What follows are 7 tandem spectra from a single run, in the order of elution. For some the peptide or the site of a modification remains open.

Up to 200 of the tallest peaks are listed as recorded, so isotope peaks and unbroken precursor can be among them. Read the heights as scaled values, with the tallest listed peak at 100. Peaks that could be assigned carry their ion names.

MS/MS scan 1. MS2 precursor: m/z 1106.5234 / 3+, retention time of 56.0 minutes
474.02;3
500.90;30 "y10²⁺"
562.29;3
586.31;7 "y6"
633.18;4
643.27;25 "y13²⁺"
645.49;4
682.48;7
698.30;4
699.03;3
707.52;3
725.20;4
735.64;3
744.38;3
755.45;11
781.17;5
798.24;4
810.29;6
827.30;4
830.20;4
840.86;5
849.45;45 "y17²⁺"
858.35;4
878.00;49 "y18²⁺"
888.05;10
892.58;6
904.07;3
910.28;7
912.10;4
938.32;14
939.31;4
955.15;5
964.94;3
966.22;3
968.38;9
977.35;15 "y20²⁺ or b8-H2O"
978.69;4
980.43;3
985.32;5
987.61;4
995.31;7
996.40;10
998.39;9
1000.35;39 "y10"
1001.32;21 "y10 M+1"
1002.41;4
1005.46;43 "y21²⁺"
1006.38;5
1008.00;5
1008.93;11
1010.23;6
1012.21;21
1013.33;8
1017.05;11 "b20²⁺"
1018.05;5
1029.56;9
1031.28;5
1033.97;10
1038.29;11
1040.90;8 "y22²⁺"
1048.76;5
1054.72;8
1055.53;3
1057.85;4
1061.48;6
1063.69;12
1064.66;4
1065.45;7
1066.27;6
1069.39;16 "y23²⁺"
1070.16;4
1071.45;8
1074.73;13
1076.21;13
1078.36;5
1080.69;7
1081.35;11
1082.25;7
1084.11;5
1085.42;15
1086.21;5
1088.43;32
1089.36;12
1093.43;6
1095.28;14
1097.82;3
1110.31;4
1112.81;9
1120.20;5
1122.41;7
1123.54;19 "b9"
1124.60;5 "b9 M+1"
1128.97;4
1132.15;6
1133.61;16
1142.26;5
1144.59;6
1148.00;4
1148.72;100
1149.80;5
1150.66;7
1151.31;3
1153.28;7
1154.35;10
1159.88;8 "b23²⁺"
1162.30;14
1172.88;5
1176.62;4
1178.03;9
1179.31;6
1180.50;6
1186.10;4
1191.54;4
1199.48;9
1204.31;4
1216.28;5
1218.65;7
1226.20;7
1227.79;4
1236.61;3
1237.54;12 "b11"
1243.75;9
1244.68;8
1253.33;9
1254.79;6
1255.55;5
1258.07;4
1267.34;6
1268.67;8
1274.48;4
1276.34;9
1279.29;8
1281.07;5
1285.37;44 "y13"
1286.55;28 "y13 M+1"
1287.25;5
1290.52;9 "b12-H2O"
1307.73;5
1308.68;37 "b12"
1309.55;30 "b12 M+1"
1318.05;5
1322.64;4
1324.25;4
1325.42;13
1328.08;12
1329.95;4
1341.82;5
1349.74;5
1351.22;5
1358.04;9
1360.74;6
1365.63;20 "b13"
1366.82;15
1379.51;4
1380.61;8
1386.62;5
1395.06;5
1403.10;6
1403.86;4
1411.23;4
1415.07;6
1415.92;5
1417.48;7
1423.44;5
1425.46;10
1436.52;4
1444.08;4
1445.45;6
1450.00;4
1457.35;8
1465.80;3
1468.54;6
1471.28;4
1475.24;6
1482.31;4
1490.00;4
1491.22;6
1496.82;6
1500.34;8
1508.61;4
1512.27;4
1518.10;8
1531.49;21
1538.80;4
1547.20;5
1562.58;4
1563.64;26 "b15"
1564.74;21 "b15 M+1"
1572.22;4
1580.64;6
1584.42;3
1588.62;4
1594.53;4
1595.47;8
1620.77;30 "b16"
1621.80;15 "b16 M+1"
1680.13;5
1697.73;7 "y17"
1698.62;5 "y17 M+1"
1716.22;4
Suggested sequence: (tmt)-GPQGLQGQQGGAGPTGP(ox)P(ox)GEP(ox)GDP(ox)GPM(ox)GPIGSR [25%]; or (tmt)-GPQGLQGQQGGAGPTGP(ox)P(ox)GEP(ox)GDP(ox)GP(ox)MGPIGSR [10%]; or none of these [65%]
The doubt is over which residue is modified.

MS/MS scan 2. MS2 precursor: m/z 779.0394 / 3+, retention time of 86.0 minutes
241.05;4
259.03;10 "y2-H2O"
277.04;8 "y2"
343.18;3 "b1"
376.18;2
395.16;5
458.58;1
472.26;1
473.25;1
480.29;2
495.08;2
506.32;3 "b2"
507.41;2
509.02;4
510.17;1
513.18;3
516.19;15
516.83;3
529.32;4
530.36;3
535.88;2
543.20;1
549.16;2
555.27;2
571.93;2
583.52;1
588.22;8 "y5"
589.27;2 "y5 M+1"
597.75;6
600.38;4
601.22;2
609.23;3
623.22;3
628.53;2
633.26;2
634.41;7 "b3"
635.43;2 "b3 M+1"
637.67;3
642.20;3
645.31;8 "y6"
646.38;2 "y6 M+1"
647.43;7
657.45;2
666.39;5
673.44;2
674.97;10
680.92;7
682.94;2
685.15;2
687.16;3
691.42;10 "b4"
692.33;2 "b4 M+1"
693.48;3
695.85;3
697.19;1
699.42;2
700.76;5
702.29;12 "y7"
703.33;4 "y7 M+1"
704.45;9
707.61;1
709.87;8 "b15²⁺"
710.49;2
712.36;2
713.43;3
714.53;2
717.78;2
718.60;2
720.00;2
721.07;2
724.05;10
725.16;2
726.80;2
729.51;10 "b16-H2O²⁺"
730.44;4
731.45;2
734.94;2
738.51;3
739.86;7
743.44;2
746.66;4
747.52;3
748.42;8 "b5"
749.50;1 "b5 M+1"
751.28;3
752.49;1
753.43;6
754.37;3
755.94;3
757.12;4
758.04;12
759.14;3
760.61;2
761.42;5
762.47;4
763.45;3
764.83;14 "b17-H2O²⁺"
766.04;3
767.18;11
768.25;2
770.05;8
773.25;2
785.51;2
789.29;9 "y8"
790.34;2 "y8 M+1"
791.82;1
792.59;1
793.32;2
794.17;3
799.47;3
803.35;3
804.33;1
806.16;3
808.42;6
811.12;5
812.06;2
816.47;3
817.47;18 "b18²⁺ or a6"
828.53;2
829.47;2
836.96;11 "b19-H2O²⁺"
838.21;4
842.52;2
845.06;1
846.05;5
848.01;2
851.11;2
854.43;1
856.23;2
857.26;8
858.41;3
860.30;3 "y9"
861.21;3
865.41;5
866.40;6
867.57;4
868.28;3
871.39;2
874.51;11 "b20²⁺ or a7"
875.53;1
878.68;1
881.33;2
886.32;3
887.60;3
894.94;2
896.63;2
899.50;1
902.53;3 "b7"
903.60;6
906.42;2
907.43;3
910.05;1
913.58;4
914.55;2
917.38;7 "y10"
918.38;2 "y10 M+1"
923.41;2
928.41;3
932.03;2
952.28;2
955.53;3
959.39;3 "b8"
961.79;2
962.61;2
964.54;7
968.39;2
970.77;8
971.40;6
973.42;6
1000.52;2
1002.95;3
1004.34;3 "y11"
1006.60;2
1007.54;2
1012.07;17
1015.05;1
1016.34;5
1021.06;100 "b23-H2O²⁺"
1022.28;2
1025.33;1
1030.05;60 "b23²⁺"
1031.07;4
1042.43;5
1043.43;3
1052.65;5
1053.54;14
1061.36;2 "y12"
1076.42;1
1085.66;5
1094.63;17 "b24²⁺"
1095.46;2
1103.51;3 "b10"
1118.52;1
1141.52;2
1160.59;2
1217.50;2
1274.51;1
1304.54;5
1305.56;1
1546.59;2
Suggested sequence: (tmt)-LYQGGPGGGSGGGGSGASGGPTIEE [90%]
Explained intensity: 41%; Cleavage: one end was not made by the enzyme

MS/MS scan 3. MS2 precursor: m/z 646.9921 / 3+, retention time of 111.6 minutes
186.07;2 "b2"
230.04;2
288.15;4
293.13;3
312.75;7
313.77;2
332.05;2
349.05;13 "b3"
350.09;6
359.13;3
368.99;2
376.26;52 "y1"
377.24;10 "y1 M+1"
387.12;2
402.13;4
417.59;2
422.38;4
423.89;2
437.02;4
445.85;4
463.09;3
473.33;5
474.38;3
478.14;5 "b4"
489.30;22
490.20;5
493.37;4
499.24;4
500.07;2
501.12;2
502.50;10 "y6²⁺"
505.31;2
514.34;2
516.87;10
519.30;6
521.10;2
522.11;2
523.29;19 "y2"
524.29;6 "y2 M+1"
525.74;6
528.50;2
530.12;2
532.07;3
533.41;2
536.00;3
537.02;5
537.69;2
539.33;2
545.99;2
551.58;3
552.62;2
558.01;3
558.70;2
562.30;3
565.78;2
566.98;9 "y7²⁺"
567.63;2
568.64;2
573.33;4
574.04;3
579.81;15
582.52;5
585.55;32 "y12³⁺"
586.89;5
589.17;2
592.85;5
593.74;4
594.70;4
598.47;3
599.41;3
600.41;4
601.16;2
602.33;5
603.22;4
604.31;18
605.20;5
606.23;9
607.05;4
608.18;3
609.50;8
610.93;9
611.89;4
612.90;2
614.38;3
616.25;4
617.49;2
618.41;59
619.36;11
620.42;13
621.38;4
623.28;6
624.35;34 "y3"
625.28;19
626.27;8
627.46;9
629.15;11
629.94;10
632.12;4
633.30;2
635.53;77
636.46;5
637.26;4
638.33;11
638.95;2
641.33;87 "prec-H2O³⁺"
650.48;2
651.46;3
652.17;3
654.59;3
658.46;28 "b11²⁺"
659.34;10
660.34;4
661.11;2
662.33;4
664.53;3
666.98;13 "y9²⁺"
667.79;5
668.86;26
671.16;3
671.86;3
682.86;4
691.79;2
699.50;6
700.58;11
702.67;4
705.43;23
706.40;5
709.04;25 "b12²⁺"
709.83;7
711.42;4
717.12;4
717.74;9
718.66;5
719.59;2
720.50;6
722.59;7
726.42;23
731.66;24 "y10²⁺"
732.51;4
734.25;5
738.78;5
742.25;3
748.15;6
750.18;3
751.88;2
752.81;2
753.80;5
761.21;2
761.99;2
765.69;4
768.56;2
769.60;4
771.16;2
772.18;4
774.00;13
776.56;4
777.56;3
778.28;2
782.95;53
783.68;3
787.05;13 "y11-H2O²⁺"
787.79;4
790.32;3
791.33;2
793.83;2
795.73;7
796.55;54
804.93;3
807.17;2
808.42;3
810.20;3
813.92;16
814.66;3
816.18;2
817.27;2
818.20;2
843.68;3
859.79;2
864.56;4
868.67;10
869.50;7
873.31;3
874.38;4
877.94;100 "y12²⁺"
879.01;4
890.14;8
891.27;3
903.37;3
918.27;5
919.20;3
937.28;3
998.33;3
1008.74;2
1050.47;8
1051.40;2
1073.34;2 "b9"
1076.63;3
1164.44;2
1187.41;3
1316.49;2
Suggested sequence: NAYEESLEHLETFK(tmt) [99%]
Explained intensity: 31%

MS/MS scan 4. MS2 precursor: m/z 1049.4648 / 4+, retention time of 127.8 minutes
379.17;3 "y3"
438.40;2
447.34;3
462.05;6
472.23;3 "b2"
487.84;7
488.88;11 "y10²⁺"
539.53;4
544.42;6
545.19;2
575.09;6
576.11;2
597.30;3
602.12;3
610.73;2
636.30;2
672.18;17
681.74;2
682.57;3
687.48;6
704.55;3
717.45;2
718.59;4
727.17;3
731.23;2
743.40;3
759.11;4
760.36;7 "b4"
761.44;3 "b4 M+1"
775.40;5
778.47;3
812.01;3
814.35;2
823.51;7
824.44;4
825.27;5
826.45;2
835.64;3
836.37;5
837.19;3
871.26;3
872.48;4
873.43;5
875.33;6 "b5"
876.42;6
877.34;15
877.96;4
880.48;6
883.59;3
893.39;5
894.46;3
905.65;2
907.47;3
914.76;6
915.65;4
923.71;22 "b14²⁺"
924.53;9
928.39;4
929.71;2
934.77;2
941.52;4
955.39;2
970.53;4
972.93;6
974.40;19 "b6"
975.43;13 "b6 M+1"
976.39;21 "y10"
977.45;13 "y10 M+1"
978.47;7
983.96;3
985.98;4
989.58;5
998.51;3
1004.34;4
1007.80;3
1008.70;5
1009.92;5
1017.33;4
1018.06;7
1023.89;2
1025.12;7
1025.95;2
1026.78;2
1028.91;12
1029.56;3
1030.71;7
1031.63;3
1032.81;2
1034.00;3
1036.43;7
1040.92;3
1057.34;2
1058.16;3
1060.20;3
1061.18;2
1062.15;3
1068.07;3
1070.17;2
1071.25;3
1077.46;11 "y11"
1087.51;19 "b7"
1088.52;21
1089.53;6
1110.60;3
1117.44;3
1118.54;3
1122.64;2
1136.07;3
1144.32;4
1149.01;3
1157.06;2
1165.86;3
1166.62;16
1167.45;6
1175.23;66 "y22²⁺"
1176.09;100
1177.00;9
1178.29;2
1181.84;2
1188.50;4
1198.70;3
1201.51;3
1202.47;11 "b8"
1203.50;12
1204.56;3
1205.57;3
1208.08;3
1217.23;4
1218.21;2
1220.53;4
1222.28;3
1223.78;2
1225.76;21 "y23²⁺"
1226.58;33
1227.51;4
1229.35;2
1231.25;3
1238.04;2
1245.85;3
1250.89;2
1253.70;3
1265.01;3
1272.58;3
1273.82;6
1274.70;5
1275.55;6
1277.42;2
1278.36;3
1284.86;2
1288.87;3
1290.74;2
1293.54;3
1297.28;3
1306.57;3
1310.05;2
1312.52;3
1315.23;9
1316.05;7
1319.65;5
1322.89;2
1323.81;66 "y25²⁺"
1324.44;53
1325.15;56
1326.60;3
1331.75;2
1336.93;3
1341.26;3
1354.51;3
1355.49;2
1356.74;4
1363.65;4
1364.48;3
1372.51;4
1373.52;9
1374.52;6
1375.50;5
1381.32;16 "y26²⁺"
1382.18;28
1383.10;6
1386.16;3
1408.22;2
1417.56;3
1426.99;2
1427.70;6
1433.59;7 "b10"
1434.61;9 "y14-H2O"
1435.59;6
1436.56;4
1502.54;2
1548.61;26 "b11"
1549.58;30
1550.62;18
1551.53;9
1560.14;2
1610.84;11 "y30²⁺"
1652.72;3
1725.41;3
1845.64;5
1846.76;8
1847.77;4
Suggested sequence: (tmt)-IEC(cam)QDVLDC(cam)ADPVTPPGEC(cam)C(cam)PVC(cam)SQTPGGGNTNFGR isolated at M+1 [85%]; or none of these [15%]
Explained intensity: 27%

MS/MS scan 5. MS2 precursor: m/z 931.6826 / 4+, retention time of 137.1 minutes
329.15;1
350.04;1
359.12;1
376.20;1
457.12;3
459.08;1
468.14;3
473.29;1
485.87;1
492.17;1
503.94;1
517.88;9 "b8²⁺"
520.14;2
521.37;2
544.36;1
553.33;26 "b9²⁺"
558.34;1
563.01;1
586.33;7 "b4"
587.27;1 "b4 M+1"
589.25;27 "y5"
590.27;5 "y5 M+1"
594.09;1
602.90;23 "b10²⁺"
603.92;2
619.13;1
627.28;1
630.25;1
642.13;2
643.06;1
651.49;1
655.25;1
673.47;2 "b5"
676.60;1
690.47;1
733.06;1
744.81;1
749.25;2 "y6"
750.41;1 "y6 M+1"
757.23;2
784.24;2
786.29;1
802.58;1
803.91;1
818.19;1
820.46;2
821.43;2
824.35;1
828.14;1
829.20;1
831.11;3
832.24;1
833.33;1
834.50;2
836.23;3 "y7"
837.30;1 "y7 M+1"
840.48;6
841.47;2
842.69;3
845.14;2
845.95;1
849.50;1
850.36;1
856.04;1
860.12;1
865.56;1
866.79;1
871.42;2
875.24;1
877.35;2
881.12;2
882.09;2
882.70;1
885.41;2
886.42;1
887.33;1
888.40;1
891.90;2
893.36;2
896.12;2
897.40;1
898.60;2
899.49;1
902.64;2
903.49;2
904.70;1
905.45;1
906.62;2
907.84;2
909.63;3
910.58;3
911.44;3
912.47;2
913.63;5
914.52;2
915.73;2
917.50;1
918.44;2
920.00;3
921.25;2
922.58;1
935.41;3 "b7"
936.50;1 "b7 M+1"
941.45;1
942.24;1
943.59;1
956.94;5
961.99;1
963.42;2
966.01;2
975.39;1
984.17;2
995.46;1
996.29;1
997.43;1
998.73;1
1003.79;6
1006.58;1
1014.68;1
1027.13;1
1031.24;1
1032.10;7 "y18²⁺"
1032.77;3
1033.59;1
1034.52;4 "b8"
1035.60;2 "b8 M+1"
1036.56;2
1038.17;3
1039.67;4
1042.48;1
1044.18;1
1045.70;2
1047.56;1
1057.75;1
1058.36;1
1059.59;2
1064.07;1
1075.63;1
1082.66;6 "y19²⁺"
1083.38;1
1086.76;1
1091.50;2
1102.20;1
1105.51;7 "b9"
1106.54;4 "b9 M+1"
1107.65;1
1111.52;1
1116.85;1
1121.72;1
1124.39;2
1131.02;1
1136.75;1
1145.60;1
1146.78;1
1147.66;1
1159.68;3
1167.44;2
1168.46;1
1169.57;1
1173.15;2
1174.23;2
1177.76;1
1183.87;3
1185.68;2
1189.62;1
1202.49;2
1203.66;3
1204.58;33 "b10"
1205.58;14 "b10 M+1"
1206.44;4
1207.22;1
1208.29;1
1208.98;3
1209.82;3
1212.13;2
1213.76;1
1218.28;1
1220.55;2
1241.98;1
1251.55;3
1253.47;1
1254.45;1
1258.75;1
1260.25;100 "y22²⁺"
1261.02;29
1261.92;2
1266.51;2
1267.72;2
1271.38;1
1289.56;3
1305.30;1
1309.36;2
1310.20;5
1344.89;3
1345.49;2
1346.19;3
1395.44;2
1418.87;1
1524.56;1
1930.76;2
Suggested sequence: (tmt)-VSGISM(ox)DVAVPEETGQDPALEVEQC(cam)SC(cam)PPGYR isolated at M+1 [55%]; or (tmt)-VSGISM(ox)DVAVPEETGQ(deam)DPALEVEQC(cam)SC(cam)PPGYR [25%]; or none of these [20%]
The 1 Da shift has two readings: isotope or deamidation.

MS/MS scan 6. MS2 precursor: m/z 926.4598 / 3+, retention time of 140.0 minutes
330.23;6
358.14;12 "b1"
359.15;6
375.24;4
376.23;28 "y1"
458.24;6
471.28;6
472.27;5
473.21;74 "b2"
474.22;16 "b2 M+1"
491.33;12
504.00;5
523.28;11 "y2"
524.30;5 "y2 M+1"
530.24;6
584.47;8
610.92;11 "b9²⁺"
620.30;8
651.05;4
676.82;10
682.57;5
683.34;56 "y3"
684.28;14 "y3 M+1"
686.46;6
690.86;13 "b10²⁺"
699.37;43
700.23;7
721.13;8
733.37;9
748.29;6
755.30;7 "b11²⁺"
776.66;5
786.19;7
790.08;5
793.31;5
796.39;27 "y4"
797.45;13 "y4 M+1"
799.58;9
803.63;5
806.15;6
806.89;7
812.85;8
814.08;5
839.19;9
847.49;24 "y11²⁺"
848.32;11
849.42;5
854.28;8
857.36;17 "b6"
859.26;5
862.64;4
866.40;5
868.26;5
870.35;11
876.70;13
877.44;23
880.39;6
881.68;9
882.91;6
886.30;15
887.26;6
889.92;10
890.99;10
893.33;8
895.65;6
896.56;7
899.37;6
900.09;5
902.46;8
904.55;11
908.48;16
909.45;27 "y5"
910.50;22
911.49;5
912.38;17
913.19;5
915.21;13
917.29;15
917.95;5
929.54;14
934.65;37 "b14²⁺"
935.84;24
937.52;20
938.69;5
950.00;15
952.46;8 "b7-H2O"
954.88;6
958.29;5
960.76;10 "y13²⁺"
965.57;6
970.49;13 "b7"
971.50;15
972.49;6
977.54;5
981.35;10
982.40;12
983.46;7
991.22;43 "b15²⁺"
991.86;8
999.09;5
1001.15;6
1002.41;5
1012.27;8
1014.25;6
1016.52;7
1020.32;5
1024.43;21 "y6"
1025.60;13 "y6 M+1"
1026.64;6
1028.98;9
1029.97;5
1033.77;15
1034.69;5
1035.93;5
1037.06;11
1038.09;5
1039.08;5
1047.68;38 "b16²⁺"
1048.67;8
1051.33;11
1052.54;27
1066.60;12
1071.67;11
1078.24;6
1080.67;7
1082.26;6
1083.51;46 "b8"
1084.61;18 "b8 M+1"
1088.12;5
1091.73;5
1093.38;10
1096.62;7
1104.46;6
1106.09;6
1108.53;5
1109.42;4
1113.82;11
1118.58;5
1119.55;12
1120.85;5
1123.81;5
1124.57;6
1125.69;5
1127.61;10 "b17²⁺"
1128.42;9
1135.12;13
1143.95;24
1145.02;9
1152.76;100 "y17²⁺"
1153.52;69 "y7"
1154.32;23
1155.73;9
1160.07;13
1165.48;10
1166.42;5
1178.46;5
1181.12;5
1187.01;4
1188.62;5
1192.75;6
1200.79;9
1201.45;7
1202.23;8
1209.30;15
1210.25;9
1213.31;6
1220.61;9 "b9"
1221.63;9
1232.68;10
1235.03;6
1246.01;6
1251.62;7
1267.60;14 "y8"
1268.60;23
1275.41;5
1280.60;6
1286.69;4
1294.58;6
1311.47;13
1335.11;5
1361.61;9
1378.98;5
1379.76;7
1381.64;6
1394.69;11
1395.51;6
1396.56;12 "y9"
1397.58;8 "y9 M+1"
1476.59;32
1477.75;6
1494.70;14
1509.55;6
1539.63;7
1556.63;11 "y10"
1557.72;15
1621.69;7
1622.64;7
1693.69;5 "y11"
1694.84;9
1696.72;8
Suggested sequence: (tmt)-QDPGTELLHC(cam)ENEDLIC(cam)FK(tmt) isolated at M+1 [45%]; or (tmt)-QDPGTELLHC(cam)EN(deam)EDLIC(cam)FK(tmt) [40%]; or none of these [15%]
The 1 Da shift has two readings: isotope or deamidation.

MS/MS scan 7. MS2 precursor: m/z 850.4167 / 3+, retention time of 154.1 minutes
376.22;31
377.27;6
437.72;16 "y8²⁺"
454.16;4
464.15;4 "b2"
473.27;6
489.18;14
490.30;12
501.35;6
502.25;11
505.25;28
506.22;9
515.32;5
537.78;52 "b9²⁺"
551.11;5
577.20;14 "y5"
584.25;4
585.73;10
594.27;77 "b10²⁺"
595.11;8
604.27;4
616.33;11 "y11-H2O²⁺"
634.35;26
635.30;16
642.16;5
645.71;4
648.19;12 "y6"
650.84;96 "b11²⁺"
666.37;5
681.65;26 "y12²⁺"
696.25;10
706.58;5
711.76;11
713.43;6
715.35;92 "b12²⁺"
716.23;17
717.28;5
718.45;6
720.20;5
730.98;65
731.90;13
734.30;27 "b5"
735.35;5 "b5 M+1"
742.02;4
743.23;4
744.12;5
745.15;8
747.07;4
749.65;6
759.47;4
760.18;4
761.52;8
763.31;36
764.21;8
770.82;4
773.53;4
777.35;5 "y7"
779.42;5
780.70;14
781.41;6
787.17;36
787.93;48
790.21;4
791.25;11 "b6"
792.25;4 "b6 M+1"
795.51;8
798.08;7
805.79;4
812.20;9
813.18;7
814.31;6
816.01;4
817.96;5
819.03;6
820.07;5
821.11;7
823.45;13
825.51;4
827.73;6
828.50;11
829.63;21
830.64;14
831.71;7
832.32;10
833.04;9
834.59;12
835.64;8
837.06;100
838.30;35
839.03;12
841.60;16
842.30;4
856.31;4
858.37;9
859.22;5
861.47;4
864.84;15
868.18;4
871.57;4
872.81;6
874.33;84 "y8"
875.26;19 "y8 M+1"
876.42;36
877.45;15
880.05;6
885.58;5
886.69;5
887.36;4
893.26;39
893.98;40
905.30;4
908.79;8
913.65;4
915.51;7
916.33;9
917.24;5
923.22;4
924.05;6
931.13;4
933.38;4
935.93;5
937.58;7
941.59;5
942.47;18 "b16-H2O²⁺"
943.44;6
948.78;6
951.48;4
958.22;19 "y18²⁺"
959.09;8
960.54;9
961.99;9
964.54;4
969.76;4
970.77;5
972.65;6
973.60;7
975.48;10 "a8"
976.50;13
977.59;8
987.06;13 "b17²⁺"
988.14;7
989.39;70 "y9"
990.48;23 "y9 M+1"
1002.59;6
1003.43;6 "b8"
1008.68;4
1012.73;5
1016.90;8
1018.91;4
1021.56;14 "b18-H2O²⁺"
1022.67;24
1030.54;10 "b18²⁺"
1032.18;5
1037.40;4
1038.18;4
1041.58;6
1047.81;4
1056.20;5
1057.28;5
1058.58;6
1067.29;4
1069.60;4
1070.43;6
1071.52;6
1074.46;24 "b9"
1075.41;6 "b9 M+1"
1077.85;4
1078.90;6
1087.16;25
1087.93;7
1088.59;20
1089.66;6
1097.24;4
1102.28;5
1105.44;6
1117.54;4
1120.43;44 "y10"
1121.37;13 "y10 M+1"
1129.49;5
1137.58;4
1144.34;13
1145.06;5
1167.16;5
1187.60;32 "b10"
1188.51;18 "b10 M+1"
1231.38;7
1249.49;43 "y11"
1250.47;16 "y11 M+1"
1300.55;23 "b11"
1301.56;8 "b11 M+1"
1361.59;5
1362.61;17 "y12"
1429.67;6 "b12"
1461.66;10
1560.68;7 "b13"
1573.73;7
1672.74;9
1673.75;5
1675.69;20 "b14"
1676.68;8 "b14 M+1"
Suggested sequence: (tmt)-AYGNVGPDALIEMDPEASDLSR [99%]
Explained intensity: 40%; Cleavage: one end was not made by the enzyme

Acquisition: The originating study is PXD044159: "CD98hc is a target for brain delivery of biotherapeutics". Sample organism: Homo sapiens. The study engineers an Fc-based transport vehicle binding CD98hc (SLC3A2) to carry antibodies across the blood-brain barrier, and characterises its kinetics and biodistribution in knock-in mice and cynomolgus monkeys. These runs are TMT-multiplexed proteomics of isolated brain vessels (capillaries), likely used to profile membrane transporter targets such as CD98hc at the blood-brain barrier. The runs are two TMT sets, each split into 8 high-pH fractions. Cleaved with trypsin. The fragmentation method was CID, and the measurements were made on Orbitrap Fusion. Fragments were measured at unit resolution, so match them within 0.5 m/z.